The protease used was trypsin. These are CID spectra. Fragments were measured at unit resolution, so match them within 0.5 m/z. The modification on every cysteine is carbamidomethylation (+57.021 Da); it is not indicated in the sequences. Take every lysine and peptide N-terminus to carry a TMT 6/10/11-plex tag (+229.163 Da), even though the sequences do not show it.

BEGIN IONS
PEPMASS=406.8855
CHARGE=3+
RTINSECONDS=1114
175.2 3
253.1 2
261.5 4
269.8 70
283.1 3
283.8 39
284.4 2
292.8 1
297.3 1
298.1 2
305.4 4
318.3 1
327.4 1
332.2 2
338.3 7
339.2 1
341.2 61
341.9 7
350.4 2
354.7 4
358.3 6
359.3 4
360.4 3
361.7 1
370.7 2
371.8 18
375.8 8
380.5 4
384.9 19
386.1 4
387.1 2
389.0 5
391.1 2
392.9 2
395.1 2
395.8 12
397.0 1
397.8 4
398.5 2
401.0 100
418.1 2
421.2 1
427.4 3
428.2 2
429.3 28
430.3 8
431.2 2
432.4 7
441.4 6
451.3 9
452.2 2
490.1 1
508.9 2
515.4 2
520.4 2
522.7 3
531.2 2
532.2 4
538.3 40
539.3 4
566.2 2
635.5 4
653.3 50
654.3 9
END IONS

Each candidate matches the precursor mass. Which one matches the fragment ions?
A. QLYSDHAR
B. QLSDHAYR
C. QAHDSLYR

Answer: C

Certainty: 0.99
What each peak is:
175.2	y1
269.8	y4++
283.8	b3++
338.3	y2
341.2	b4++
358.3	b1
384.9	b5++
395.8	y6++
401.0	precursor-H2O+++
429.3	b2
430.3	b2 13C
441.4	b6++
451.3	y3
452.2	y3 13C
538.3	y4
539.3	y4 13C
653.3	y5
654.3	y5 13C